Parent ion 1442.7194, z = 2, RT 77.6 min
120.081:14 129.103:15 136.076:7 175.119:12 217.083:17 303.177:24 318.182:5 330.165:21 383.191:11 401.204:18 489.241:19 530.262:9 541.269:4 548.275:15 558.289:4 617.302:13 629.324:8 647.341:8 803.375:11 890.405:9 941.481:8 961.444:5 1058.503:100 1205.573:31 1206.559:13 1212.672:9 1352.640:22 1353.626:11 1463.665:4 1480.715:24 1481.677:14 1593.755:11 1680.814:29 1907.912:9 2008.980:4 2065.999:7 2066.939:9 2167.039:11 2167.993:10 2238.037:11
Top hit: SEIAFVATGTNLSLQFFPASWQGEQR, 99%
Modified residues: none; Molecular formula: C131H194N34O40; Monoisotopic mass: 2883.4192 Da; Precursor mass error: +1.8 ppm; Explained intensity: 80%; Bonds covered: 22 of 25; Organism: Homo sapiens; Neutral mass: 2883.424 Da; Residues the ladder does not order: S1-E2, N11-L12, G23-E24
Peak identities:
120.081 14 imm. F
129.103 15 ?
136.076 7 ?
175.119 12 y1
217.083 17 b2
303.177 24 y2
318.182 5 internal AFV
330.165 21 b3
383.191 11 b4-H2O
401.204 18 b4
489.241 19 y4
530.262 9 b5-H2O
541.269 4 ?
548.275 15 b5
558.289 4 ?
617.302 13 y5
629.324 8 b6-H2O
647.341 8 b6
803.375 11 y6
890.405 9 y7
941.481 8 ?
961.444 5 y8
1058.503 100 y9
1205.573 31 y10
1206.559 13 ?
1212.672 9 ?
1352.640 22 y11
1353.626 11 ?
1463.665 4 y12-NH3
1480.715 24 y12
1481.677 14 ?
1593.755 11 y13
1680.814 29 y14
1907.912 9 y16
2008.980 4 y17
2065.999 7 y18
2066.939 9 ?
2167.039 11 y19
2167.993 10 ?
2238.037 11 ?

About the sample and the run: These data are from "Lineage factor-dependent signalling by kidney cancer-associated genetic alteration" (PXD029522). The origin of the sample is Homo sapiens. The sample: material: cells; health: clear cell renal cell carcinoma; treatment: anti-PAX8 pull-down. Proteins were digested with trypsin. Instrument used: Q Exactive. Fragmentation used: HCD.